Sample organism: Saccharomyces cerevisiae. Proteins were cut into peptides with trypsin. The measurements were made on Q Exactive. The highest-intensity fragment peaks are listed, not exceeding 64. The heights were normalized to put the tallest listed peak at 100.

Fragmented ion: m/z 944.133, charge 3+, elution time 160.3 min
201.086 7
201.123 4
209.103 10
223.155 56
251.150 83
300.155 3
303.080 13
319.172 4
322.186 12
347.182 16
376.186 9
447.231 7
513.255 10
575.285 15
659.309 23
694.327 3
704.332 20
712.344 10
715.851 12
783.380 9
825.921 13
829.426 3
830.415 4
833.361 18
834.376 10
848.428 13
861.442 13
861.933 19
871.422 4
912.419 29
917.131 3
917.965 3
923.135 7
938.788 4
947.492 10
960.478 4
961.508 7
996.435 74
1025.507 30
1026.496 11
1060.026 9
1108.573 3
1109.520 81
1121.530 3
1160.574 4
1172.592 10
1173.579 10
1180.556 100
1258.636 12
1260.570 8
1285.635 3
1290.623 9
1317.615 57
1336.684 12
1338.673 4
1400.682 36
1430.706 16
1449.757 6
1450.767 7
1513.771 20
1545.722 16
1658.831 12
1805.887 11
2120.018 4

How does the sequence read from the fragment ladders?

The precursor appears at m/z 944.133 with charge 3+; its neutral mass is 2829.377 Da.

Stepping through the y ions from the C-terminus, beginning from water plus a proton (19.018):
y 319.172: +300.154 = a gap, left open
y 447.231: +128.059 = Q
y 575.285: +128.054 = Q
y 704.332: +129.047 = E
y 833.361: +129.029 = E
y 996.435: +163.074 = Y
y 1109.520: +113.085 = L/I
y 1180.556: +71.036 = A
y 1317.615: +137.059 = H
y 1430.706: +113.091 = L/I
y 1545.722: +115.016 = D
y 1805.887: +260.165 = tentatively F + L/I, order unknown
MH+ - last y ion: 1024.50 = a gap, left open

b series, read from the N-terminus, starting from a proton (1.007):
b2 251.150: +250.143 = tentatively H + L/I, order unknown
b 712.344: +461.194 = a gap, left open
b 783.380: +71.036 = A
b 912.419: +129.039 = E
b 1025.507: +113.088 = L/I
b 1172.592: +147.085 = F
b 1513.771: +341.179 = a gap, left open

From b 1172.592, y 1545.722 and the neutral mass: 113.08 = L/I

Putting the steps together: (250.143 Da)(461.194 Da)AELFLDLHALYEEQQ(300.154 Da). This is not a full sequence. I and L are not distinguished.

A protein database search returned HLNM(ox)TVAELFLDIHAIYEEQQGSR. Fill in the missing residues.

The gap of 250.143 is HL, calculated 250.143.
The gap of 461.194 is NM(ox)TV, calculated 461.194.
The gap of 300.154 is GSR, calculated 300.155.
Whole peptide: calculated 2829.376 Da, measured 2829.377.

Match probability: 0.99
Identified fragments: y10 1180.556, b2 251.150, y9 1109.520, y8 996.435, y11 1317.615, a2 223.155, b12 1400.682, b9 1025.507, b8 912.419, y11(2+) 659.309, y6 704.332, b13 1513.771, y7 833.361, b3-H2O 347.182, y12 1430.706, y13 1545.722, y5 575.285, b8-CH4SO 848.428, b15(2+) 861.442, b14(2+) 825.921, b12-CH4SO 1336.684, IHA internal 322.186, y12(2+) 715.851, y14 1658.831, y15 1805.887, b9(2+) 513.255, HA internal 209.103, b10 1172.592, b6 712.344, y22(2+) 1290.623, FLD internal 376.186, b7 783.380, y18(2+) 1060.026, y4 447.231, AE internal 201.086, b9-CH4SO 961.508, TV internal 201.123, y3 319.172, b10-CH4SO 1108.573, b16(2+) 917.965, b6-H2O 694.327, VAE internal 300.155